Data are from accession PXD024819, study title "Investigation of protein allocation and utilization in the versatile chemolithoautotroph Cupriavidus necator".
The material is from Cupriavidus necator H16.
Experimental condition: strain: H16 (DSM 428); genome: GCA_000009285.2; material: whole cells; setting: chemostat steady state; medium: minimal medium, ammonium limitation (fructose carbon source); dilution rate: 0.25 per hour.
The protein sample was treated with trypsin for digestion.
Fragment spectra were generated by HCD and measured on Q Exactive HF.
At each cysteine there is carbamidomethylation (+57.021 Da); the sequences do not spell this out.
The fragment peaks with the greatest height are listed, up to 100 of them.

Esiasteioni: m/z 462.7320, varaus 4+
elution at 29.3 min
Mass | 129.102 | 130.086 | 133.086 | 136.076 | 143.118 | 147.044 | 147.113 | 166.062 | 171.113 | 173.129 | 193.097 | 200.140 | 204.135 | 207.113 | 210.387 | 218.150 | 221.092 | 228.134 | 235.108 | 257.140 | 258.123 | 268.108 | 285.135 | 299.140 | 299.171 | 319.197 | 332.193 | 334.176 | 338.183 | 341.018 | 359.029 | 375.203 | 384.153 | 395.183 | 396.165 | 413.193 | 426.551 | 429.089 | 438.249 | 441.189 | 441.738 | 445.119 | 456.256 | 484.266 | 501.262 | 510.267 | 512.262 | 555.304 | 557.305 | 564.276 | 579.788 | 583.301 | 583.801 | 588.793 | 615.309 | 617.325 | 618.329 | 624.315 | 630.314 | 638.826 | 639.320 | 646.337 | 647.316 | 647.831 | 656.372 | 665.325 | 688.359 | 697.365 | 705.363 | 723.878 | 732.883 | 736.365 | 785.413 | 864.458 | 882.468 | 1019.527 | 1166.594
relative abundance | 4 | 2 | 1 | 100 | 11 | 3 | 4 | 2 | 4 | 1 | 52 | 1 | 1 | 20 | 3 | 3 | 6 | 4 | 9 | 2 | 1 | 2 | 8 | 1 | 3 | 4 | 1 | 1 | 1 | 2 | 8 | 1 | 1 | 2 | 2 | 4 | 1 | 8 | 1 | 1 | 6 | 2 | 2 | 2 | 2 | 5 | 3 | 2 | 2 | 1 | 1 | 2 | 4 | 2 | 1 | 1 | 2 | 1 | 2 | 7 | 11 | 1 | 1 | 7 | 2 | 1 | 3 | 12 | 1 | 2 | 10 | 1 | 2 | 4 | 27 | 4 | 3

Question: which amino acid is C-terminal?
That is lysine (K).

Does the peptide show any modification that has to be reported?
No reportable modification.

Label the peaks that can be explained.
147.113: y1 +K; 218.150: y2 +A; 319.197: y3 +T; 456.256: y4 +H; 557.305: y5 +T; 656.372: y6 +V; 785.413: y7 +E; 882.468: y8 +P; 441.738: y8++; 1019.527: y9 +H; 510.267: y9++; 1166.594: y10 +F; 583.801: y10++; 647.831: y11++ +Q; 697.365: y12++ +V; 732.883: y13++ +A; 221.092: b2 +GY; 384.153: b3 +Y; 129.102: y1-H2O; 130.086: y1-NH3; 200.140: y2-H2O; 438.249: y4-H2O; 864.458: y8-H2O; 501.262: y9-H2O++; 638.826: y11-H2O++; 639.320: y11-NH3++; 688.359: y12-H2O++; 723.878: y13-H2O++; 193.097: a2; 143.118: AV-CO internal; 171.113: AV internal; 207.113: YA-CO internal; 228.134: VQ internal; 235.108: YA internal; 257.140: FH-CO internal; 285.135: FH internal; 299.171: AVQ internal; 334.176: YAV internal; 338.183: VTH internal; 375.203: VQF internal; 413.193: QFH internal; 512.262: VQFH internal; 564.276: PEVTH internal; 665.325: PEVTHT internal; 136.076: imm(Y)

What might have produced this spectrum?
GYYAVQFHPEVTHTAK (confidence 99%)

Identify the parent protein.
GMP synthase [glutamine-hydrolyzing] (guaA, Q0KA43), residues 169 to 184.